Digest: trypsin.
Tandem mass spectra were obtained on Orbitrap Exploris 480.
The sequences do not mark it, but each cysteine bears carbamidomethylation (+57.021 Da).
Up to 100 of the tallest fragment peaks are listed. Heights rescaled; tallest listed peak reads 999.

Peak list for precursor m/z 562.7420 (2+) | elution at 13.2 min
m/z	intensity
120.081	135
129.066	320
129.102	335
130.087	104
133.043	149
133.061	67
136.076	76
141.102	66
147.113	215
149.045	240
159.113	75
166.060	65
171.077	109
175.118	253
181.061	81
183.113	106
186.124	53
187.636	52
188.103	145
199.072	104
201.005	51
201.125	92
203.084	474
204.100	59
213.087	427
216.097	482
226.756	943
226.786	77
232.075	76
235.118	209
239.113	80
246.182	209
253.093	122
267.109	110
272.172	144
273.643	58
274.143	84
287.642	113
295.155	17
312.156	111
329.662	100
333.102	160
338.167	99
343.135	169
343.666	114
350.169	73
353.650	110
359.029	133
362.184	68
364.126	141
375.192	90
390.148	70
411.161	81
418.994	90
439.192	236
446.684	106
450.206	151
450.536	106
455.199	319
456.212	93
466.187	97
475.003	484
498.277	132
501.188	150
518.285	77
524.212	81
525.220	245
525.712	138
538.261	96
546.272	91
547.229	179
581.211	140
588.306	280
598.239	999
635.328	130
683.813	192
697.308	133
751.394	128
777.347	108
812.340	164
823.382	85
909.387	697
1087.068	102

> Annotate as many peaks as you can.
133.043 immonium C(cam)
133.061 y1
188.103 a2
199.072 b2-NH3
204.100 y2
216.097 b2
312.156 PDV internal
364.126 y3
446.684 y8-NH3^2
455.199 y8^2
466.187 PHCA internal
501.188 y4
581.211 y5-NH3
598.239 y5
697.308 y6
812.340 y7
909.387 y8

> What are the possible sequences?
TNPDVPHCAN
Reliability: high

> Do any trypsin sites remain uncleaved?
Zero missed sites.